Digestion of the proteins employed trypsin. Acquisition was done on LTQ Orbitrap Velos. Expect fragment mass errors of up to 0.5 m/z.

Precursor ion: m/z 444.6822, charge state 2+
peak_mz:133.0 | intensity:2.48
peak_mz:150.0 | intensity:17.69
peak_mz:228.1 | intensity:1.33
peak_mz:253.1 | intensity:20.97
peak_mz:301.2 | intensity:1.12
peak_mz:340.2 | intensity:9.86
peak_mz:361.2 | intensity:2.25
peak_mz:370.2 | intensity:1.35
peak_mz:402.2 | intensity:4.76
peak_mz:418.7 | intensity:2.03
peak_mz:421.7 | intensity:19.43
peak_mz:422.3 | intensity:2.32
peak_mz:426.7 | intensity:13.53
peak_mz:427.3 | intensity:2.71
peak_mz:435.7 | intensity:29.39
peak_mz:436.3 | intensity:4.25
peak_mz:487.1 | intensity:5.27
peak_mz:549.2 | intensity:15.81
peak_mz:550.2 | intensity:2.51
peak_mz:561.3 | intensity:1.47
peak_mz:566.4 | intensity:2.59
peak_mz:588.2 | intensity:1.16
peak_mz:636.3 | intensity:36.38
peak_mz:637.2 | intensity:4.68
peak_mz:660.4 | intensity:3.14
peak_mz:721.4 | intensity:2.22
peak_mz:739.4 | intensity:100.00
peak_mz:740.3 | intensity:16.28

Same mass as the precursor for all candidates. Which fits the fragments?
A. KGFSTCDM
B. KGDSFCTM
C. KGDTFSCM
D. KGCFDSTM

C fits best. Per candidate, the matched b and y ions number 3 for A, 5 for B, 11 for C and 4 for D.

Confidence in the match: firm, 99%
What each peak is:
- y1, 150.0
- y2, 253.1
- y3, 340.2
- y4, 487.1
- y5, 588.2
- b3, 301.2
- b4, 402.2
- b5, 549.2
- b6, 636.3
- b7, 739.4
- b7-H2O, 721.4
- p-H2O++, 435.7
- b5 isotope, 550.2
- b6 isotope, 637.2
- b7 isotope, 740.3